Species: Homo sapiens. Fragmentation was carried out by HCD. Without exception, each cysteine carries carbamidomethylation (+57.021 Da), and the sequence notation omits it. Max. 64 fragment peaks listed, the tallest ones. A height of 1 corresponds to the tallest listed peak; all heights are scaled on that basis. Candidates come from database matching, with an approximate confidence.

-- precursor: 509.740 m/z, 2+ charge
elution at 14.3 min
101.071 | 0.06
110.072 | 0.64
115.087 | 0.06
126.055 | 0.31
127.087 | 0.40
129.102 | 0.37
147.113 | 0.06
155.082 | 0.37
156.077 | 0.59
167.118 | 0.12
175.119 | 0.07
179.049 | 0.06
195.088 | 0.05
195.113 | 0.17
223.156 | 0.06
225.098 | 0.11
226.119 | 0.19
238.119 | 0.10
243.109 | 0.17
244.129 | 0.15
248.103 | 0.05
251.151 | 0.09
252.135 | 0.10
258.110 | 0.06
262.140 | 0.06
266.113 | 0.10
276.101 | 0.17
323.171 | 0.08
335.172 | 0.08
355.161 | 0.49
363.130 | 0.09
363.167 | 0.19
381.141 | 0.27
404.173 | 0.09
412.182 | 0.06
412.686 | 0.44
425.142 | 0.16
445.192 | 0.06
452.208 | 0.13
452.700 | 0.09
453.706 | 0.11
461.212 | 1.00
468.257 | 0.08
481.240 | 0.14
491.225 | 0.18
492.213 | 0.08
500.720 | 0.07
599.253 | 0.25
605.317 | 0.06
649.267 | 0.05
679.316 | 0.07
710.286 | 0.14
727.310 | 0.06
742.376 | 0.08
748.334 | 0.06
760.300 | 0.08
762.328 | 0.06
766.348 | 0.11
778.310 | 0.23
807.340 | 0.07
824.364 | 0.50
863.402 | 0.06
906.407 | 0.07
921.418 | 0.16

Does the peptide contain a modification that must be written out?
No, none to report.

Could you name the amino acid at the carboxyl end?
Histidine, H.

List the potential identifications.
PPPQGGNQSH (99%)

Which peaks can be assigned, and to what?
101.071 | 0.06 imm. Q
110.072 | 0.64 imm. H
115.087 | 0.06 ?
126.055 | 0.31 ?
127.087 | 0.40 ?
129.102 | 0.37 ?
147.113 | 0.06 ?
155.082 | 0.37 ?
156.077 | 0.59 y1
167.118 | 0.12 a2
175.119 | 0.07 ?
179.049 | 0.06 ?
195.088 | 0.05 ?
195.113 | 0.17 b2
223.156 | 0.06 ?
225.098 | 0.11 y2-H2O
226.119 | 0.19 PQ internal
238.119 | 0.10 ?
243.109 | 0.17 y2
244.129 | 0.15 ?
248.103 | 0.05 ?
251.151 | 0.09 ?
252.135 | 0.10 ?
258.110 | 0.06 ?
262.140 | 0.06 ?
266.113 | 0.10 ?
276.101 | 0.17 ?
323.171 | 0.08 PPQ internal
335.172 | 0.08 ?
355.161 | 0.49 ?
363.130 | 0.09 ?
363.167 | 0.19 ?
381.141 | 0.27 ?
404.173 | 0.09 y8-NH3++
412.182 | 0.06 ?
412.686 | 0.44 y8++
425.142 | 0.16 ?
445.192 | 0.06 ?
452.208 | 0.13 y9-H2O++
452.700 | 0.09 y9-NH3++
453.706 | 0.11 ?
461.212 | 1.00 y9++
468.257 | 0.08 ?
481.240 | 0.14 ?
491.225 | 0.18 ?
492.213 | 0.08 ?
500.720 | 0.07 ?
599.253 | 0.25 y6
605.317 | 0.06 ?
649.267 | 0.05 ?
679.316 | 0.07 ?
710.286 | 0.14 y7-NH3
727.310 | 0.06 y7
742.376 | 0.08 ?
748.334 | 0.06 ?
760.300 | 0.08 ?
762.328 | 0.06 ?
766.348 | 0.11 ?
778.310 | 0.23 ?
807.340 | 0.07 y8-NH3
824.364 | 0.50 y8
863.402 | 0.06 b9
906.407 | 0.07 ?
921.418 | 0.16 y9

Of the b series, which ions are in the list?
b2 and b9.

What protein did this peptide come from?
Basic salivary proline-rich protein 4 (PRB4, P10163), residues 186 to 195.

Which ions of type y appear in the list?
y1, y2, y6, y7, y8 and y9.

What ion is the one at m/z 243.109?
The signal at m/z 243.109 corresponds to y2, namely the last 2 residues (SH), charge 1+.